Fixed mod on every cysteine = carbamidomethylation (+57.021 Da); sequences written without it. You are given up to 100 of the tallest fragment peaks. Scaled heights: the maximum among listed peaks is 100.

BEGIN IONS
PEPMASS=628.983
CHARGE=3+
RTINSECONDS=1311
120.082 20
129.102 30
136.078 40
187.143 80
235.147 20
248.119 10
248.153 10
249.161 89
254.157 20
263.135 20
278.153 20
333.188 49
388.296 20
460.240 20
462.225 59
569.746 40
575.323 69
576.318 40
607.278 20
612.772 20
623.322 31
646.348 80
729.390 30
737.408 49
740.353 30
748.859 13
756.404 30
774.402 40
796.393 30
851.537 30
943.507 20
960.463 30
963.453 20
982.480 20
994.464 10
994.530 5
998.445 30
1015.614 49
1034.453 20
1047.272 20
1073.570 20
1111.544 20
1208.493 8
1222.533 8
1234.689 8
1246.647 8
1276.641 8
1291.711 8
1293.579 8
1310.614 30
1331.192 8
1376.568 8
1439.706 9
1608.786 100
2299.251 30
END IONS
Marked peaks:
* 333.188 = y3+ +SAR
* 462.225 = y4+ +E
* 575.323 = y5+ +L
* 646.348 = y6+ +A
* 774.402 = y7+ +Q
* 1608.786 = y14+
* 982.480 = b8+
* 1111.544 = b9+ +E
* 1310.614 = b11+ +QA
* 756.404 = y7-H2O+
* 796.393 = y14-NH3++
* 1222.533 = b10-NH3+
* 1293.579 = b11-NH3+
* 249.161 = a2+
* 136.078 = imm. Y
Candidates, best first:
- LYLGKEDYEQALESAR [probable, 90%]
Elemental formula: C83H129N21O29; Matched intensity: 43%; Backbone bonds with an ion: 7 of 15; Residues the ladder does not order: L1-Y2, L3-Y8, S14-R16

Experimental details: Proteins were digested with trypsin. The data come from TripleTOF 6600+.